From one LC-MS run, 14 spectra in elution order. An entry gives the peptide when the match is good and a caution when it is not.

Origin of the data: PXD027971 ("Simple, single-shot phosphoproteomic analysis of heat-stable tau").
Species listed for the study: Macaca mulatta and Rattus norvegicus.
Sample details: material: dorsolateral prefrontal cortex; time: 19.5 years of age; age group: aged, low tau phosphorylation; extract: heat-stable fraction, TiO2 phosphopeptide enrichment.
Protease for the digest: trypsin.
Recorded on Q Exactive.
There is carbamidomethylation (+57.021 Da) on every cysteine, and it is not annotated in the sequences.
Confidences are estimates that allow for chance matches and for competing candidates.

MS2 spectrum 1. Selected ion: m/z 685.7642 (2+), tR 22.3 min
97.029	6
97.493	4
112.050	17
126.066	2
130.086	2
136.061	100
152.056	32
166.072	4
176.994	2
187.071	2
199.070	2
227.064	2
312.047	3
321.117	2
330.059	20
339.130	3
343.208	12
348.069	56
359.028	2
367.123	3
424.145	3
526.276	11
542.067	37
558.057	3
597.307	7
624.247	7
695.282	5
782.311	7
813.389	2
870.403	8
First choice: EDGTGESAGGS[+79.9663]PAR, probable
Mods: phosphorylation on S11
Formula: C49H80N17O27P
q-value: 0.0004
Stretches of unproven order: E1-E6, G9-S11, P12-R14
Labelled peaks: 343.208: y3, 624.247: y6, 695.282: y7, 782.311: y8, 526.276: y6-H3PO4, 597.307: y7-H3PO4, 813.389: y9-H3PO4, 870.403: y10-H3PO4, 227.064: b2-H2O

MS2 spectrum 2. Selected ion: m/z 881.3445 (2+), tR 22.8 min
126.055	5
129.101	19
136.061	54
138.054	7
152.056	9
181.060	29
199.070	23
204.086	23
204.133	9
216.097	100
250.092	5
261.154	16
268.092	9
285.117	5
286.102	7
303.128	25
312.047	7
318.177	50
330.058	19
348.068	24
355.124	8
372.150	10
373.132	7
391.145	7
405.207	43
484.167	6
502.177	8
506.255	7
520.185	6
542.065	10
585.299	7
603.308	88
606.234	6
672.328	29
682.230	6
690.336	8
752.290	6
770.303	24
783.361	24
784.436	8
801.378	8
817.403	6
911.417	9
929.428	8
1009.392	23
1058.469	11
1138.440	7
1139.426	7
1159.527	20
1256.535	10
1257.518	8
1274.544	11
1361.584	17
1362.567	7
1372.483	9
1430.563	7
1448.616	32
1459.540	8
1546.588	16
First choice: no reliable match

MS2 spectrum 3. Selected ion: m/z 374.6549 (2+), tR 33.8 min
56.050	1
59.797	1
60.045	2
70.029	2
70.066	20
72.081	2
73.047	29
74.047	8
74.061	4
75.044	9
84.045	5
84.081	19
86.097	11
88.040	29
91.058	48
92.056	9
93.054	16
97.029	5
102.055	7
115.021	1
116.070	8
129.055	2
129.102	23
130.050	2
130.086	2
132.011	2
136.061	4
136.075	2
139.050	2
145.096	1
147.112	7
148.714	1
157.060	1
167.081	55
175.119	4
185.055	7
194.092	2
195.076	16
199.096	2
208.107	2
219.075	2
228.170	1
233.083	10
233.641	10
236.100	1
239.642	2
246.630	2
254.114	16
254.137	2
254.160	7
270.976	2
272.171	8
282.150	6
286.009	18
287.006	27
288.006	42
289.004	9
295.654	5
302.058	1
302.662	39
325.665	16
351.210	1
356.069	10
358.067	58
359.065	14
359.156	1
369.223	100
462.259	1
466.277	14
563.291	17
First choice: no reliable match

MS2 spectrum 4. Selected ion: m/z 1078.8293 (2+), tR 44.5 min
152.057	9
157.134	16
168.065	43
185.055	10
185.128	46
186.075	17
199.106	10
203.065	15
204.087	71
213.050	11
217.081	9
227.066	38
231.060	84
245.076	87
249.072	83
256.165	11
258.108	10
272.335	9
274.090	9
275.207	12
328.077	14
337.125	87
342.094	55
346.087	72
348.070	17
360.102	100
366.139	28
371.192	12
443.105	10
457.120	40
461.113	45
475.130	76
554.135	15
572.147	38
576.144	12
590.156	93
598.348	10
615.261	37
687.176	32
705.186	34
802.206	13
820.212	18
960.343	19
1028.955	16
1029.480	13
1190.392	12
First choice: no reliable match

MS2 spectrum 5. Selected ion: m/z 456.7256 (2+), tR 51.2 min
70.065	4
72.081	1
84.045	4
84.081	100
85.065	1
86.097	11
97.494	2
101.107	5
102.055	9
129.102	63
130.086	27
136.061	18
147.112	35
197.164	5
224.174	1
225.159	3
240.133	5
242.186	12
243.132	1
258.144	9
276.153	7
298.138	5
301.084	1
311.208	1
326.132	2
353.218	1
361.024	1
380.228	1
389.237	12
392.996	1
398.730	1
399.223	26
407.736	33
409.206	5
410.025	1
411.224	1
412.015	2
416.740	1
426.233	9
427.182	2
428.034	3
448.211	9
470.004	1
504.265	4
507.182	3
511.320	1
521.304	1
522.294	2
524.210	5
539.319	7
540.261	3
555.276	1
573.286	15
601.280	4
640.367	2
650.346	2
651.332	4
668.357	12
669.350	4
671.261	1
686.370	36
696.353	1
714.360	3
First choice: KLS[+79.9663]DLEK, secure
Mods: phosphorylation on S3
Formula: C36H66N9O16P
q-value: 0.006
Stretches of unproven order: K1-L2
Labelled peaks: 147.112: y1, 276.153: y2, 389.237: y3, 504.265: y4, 671.261: y5, 242.186: b2, 524.210: b4, 129.102: y1-H2O, 130.086: y1-NH3, 258.144: y2-H2O, 573.286: y5-H3PO4, 686.370: y6-H3PO4, 224.174: b2-H2O, 225.159: b2-NH3, 311.208: b3-H3PO4, 426.233: b4-H3PO4, 507.182: b4-NH3, 539.319: b5-H3PO4, 668.357: b6-H3PO4, 101.107: a1, 407.736: parent-H3PO4++, 448.211: parent-NH3++, 243.132: int. LE, 84.045: immonium E-H2O, 84.081: immonium K-NH3, 86.097: immonium L/I, 102.055: immonium E

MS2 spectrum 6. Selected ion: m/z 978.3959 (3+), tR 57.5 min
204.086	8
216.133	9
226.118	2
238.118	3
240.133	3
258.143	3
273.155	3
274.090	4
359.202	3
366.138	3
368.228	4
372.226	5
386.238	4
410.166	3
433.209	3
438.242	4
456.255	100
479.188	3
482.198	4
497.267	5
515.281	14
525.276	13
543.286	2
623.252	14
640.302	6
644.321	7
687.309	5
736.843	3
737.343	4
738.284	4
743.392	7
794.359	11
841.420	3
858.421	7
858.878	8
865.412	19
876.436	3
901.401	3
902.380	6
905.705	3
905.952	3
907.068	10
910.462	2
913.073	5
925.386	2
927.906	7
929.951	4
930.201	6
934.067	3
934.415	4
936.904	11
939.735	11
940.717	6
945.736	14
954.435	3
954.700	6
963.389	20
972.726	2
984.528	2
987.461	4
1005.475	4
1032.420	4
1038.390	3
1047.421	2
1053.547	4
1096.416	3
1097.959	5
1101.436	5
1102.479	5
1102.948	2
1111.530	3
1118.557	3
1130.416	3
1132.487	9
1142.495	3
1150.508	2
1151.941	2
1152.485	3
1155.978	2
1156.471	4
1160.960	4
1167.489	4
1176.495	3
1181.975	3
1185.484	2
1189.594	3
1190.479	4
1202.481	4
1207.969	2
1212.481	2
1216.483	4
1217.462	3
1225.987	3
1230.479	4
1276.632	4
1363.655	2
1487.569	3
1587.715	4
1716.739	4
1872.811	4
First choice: LGSKEEVDEDRDVDESS[+79.9663]PQDS[+79.9663]PPSR, secure
Mods: phosphorylation on S17 and phosphorylation on S21
Formula: C111H179N33O56P2
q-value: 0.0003
Stretches of unproven order: L1-S3, R11-D12, S16-S17, P18-Q19, P23-R25
Labelled peaks: 359.202: y3, 456.255: y4, 623.252: y5, 738.284: y6, 963.389: y8, 482.198: y8++, 1038.390: y17++, 258.143: b3, 386.238: b4, 515.281: b5, 644.321: b6, 743.392: b7, 858.421: b8, 987.461: b9, 1102.479: b10, 687.309: b12++, 736.843: b13++, 1587.715: b14, 794.359: b14++, 1716.739: b15, 858.878: b15++, 438.242: y4-H2O, 525.276: y5-H3PO4, 640.302: y6-H3PO4, 865.412: y8-H3PO4, 433.209: y8-H3PO4++, 1032.420: y9-H3PO4, 1160.960: y20-H3PO4++, 240.133: b3-H2O, 368.228: b4-H2O, 497.267: b5-H2O, 1872.811: b17-H3PO4, 936.904: b17-H3PO4++, 1190.479: b21-H3PO4++, 945.736: parent-H3PO4+++, 972.726: parent-NH3+++, 216.133: int. SK, 226.118: int. PQ, 273.155: int. GSK, 737.343: b13++ isotope

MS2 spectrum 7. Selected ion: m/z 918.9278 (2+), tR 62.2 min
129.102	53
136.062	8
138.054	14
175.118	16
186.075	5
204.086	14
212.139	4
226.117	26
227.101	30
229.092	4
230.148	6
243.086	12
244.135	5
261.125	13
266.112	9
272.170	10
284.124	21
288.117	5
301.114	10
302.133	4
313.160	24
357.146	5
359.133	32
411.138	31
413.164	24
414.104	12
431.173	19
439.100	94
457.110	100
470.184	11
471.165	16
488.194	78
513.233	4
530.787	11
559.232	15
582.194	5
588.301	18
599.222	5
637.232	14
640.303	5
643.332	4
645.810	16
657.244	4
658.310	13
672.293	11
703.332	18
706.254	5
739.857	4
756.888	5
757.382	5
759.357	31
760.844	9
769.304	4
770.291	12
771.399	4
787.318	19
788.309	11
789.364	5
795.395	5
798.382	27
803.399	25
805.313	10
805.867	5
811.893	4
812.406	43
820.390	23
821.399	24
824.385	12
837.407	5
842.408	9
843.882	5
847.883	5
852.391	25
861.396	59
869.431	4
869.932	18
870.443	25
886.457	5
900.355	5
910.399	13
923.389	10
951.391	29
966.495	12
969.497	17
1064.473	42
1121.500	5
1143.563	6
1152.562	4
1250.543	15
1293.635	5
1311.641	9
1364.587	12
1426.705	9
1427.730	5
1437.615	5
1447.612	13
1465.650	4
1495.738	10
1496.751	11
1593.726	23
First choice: SRS[+79.9663]PESQVIGENTKQP, favoured; S[+79.9663]RSPESQVIGENTKQP, outside chance
The peaks do not settle the modification site.
Labelled peaks under the best match: 886.457: y8, 1426.705: y13, 411.138: b3, 637.232: b5, 951.391: b8, 1064.473: b9, 1121.500: b10, 1250.543: b11, 1364.587: b12, 1465.650: b13, 1593.726: b14, 861.396: b15++, 226.117: y2-H2O, 227.101: y2-NH3, 869.431: y8-NH3, 1311.641: y12-H2O, 313.160: b3-H3PO4, 706.254: b6-H2O, 966.495: b9-H3PO4, 1152.562: b11-H3PO4, 1447.612: b13-H2O, 1495.738: b14-H3PO4, 812.406: b15-H3PO4++, 852.391: b15-H2O++, 869.932: parent-H3PO4++, 910.399: parent-NH3++, 301.114: int. GEN, 1496.751: b14-H3PO4 isotope

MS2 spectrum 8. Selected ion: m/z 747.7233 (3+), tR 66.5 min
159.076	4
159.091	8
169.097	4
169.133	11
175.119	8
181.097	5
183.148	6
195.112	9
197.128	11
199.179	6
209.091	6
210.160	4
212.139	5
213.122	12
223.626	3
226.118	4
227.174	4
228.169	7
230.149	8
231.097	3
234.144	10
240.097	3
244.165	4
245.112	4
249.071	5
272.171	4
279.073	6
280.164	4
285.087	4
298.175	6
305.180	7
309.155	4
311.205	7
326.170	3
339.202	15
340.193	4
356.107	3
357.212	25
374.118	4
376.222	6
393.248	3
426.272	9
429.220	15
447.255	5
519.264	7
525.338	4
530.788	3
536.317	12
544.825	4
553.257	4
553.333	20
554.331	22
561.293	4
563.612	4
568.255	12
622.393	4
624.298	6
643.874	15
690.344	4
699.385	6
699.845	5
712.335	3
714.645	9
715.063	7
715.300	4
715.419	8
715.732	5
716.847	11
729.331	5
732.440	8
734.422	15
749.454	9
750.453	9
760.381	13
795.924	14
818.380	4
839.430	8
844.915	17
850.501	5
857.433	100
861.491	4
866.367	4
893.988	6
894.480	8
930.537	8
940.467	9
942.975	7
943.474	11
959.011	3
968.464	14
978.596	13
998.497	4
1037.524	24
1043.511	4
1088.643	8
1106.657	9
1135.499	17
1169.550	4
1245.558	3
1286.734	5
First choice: KVEPVPVTKQPT[+79.9663]PPSEAAASK, secure
Mods: phosphorylation on T12
Formula: C96H162N25O34P
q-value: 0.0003
Stretches of unproven order: K1-V2, P4-V5, P6-V7, P11-T12, P14-E16, S20-K21
Labelled peaks: 234.144: y2, 305.180: y3, 376.222: y4, 447.255: y5, 760.381: y8, 857.433: y9, 429.220: y9++, 1135.499: y11, 568.255: y11++, 844.915: y16++, 942.975: y18++, 228.169: b2, 357.212: b3, 553.333: b5, 749.454: b7, 850.501: b8, 978.596: b9, 1106.657: b10, 839.430: y9-H2O, 940.467: y10-H3PO4, 1037.524: y11-H3PO4, 519.264: y11-H3PO4++, 1245.558: y12-H2O, 795.924: y16-H3PO4++, 893.988: y18-H3PO4++, 998.497: y19-H2O++, 210.160: b2-H2O, 339.202: b3-H2O, 1088.643: b10-H2O, 544.825: b10-H2O++, 1286.734: b12-H3PO4, 643.874: b12-H3PO4++, 525.338: a5, 715.063: parent-H3PO4+++, 159.076: int. AS, 169.133: int. PV-CO, 195.112: int. PP, 197.128: int. PV, 212.139: int. TK-H2O, 226.118: int. QP, 230.149: int. TK, 279.073: int. PT[+79.9663], 280.164: int. PVT-H2O, 298.175: int. PVT, 326.170: int. VEP, 393.248: int. PVPV, 426.272: int. PVTK, 553.257: int. PPSEAA, 554.331: int. PVTKQ, 622.393: int. PVPVTK, 943.474: y18++ isotope

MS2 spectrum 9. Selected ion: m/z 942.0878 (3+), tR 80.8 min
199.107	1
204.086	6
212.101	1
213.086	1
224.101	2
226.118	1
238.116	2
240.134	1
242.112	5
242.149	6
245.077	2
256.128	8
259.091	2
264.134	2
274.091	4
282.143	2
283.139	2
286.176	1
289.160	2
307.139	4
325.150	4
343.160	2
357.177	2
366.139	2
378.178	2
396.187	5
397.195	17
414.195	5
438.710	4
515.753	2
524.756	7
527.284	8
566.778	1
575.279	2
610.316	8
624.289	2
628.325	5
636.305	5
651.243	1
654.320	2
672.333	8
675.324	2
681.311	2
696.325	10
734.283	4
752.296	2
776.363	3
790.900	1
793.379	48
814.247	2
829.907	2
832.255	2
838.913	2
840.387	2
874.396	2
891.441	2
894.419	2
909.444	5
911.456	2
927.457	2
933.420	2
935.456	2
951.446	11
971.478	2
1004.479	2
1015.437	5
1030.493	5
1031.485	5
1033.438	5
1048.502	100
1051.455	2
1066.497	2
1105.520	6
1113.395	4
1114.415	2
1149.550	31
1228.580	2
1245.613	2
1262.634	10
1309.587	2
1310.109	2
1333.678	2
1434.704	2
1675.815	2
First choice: AGKS[+79.9663]GTSTPTTPGS[+79.9663]TAITPGTPPSYSSR, outside chance; AGKS[+79.9663]GTSTPTT[+79.9663]PGSTAITPGTPPSYSSR, outside chance; AGKSGTS[+79.9663]TPTTPGS[+79.9663]TAITPGTPPSYSSR, outside chance; AGKSGTS[+79.9663]TPTT[+79.9663]PGSTAITPGTPPSYSSR, outside chance
The peaks do not settle the modification site.
Labelled peaks under the best match: 696.325: y6, 793.379: y7, 397.195: y7++, 894.419: y8, 951.446: y9, 1048.502: y10, 524.756: y10++, 1149.550: y11, 575.279: y11++, 1262.634: y12, 1333.678: y13, 1434.704: y14, 776.363: y7-NH3, 438.710: y8-H2O++, 1030.493: y10-H2O, 1031.485: y10-NH3, 515.753: y10-H2O++, 1245.613: y12-NH3, 240.134: b3-NH3, 651.243: b7-H2O, 672.333: b8-H3PO4, 752.296: b8-H2O, 971.478: b11-H3PO4, 1051.455: b11-H2O, 199.107: int. TP, 238.116: int. TPG-H2O, 256.128: int. TPG, 264.134: int. PPS-H2O, 282.143: int. PPS, 286.176: int. TAI, 357.177: int. TTPG

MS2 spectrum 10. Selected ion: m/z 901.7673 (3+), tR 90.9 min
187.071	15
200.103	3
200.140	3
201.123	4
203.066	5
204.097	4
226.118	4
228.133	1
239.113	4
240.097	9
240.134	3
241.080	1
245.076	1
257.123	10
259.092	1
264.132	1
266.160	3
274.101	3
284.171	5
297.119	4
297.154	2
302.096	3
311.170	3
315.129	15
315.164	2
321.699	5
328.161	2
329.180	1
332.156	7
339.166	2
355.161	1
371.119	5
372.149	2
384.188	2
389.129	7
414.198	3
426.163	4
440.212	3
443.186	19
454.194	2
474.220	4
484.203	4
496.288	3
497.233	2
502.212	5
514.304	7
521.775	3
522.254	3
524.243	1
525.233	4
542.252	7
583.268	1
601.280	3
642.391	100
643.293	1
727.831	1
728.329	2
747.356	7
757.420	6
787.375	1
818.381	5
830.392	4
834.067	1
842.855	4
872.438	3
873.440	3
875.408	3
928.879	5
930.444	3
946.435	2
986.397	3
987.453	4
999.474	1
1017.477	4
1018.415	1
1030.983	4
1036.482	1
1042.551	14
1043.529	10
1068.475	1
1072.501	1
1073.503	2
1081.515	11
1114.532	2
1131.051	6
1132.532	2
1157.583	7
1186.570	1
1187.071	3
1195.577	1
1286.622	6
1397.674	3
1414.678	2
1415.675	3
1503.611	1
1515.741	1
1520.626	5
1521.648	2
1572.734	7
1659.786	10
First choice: DAQQVTSNSLSGTQEDGLDDPRLEK, probable
Mods: none
Formula: C109H179N33O47
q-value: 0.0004
Stretches of unproven order: D1-A2, S7-N8, S9-L10, G17-L18, P21-K25
Labelled peaks: 642.391: y5, 321.699: y5++, 757.420: y6, 872.438: y7, 1042.551: y9, 521.775: y9++, 1157.583: y10, 1286.622: y11, 1414.678: y12, 1515.741: y13, 1572.734: y14, 1659.786: y15, 830.392: y15++, 930.444: y17++, 1030.983: y19++, 1081.515: y20++, 1131.051: y21++, 187.071: b2, 315.129: b3, 443.186: b4, 542.252: b5, 643.293: b6, 1397.674: y12-NH3, 1072.501: y20-H2O++, 1186.570: y22-NH3++, 297.119: b3-H2O, 426.163: b4-NH3, 524.243: b5-H2O, 525.233: b5-NH3, 200.103: int. AQ, 200.140: int. QV-CO, 201.123: int. VT, 228.133: int. QV, 245.076: int. ED, 257.123: int. QQ, 297.154: int. NSL-H2O, 302.096: int. EDG, 311.170: int. QVT-H2O, 315.164: int. NSL, 328.161: int. AQQ, 329.180: int. QVT, 496.288: int. PRLE, 873.440: y7 isotope, 1187.071: y22-NH3++ isotope

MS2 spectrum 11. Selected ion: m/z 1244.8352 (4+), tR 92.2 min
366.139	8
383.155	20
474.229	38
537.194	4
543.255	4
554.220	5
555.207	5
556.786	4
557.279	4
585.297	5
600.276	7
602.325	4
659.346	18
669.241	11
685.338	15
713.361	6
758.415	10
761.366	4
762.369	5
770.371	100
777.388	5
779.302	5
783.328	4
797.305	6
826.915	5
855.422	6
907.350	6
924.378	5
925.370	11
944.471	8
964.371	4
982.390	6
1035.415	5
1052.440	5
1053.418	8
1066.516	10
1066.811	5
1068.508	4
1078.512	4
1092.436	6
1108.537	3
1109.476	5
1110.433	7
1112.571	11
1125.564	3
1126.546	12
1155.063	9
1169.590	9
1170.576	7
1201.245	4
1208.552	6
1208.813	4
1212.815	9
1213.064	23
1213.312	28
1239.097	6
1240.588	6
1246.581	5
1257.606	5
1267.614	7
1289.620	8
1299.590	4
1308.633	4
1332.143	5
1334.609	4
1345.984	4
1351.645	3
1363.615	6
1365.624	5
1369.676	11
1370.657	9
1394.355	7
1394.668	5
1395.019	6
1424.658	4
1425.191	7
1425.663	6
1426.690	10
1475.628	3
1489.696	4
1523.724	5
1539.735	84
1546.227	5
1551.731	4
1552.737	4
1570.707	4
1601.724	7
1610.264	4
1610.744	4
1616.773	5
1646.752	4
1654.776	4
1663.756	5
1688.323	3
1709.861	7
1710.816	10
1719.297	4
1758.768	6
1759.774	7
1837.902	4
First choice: unassigned

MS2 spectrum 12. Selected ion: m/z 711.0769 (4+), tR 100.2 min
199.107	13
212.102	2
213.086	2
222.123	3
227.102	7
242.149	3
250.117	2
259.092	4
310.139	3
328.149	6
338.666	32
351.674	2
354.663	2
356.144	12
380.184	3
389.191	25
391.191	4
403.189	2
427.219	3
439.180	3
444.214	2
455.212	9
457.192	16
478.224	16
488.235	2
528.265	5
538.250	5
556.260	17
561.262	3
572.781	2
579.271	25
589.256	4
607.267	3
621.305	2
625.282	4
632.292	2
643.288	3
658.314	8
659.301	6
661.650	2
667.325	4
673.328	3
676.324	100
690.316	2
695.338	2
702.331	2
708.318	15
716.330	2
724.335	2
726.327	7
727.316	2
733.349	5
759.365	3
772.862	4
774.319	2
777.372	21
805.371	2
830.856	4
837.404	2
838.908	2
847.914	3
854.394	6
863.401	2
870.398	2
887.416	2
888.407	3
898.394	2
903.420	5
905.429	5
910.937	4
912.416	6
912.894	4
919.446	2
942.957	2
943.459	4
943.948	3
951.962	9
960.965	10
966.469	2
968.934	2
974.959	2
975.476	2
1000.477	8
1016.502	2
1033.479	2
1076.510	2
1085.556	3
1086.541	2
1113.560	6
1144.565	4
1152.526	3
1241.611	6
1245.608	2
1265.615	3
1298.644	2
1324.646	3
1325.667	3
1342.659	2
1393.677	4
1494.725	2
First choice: TPEEVST[+79.9663]PPEEDRLYLQTPTSSER, probable
Mods: phosphorylation on T7
Formula: C117H186N31O49P
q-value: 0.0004
Stretches of unproven order: T1-P2, P9-E10, E11-R13, Y15-L16, S22-R24
Labelled peaks: 391.191: y3, 478.224: y4, 579.271: y5, 676.324: y6, 338.666: y6++, 777.372: y7, 389.191: y7++, 905.429: y8, 847.914: y14++, 960.965: y16++, 673.328: y17+++, 199.107: b2, 328.149: b3, 457.192: b4, 556.260: b5, 643.288: b6, 774.319: b13++, 830.856: b14++, 968.934: b16++, 561.262: y5-H2O, 658.314: y6-H2O, 659.301: y6-NH3, 759.365: y7-H2O, 380.184: y7-H2O++, 887.416: y8-H2O, 888.407: y8-NH3, 444.214: y8-H2O++, 838.908: y14-H2O++, 951.962: y16-H2O++, 310.139: b3-H2O, 439.180: b4-H2O, 538.250: b5-H2O, 625.282: b6-H2O, 726.327: b7-H3PO4, 863.401: b15-H3PO4++, 528.265: a5, 227.102: int. PE, 242.149: int. LQ, 259.092: int. EE, 356.144: int. PEE, 455.212: int. PEEV

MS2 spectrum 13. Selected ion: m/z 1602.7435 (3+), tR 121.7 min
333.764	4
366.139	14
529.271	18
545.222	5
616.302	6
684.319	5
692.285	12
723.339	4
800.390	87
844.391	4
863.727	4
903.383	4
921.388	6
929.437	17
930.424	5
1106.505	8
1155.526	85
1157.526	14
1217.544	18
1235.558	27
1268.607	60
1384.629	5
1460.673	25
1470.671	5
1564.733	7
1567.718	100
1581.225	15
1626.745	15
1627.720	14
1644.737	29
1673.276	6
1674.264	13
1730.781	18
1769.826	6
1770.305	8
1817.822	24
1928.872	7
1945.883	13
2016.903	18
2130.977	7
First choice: unknown

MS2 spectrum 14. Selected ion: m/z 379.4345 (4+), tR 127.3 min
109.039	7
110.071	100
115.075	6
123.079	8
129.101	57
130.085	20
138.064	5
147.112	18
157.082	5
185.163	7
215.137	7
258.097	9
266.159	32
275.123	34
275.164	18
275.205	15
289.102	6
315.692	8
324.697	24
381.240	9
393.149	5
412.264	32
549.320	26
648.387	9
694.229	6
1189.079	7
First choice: not identified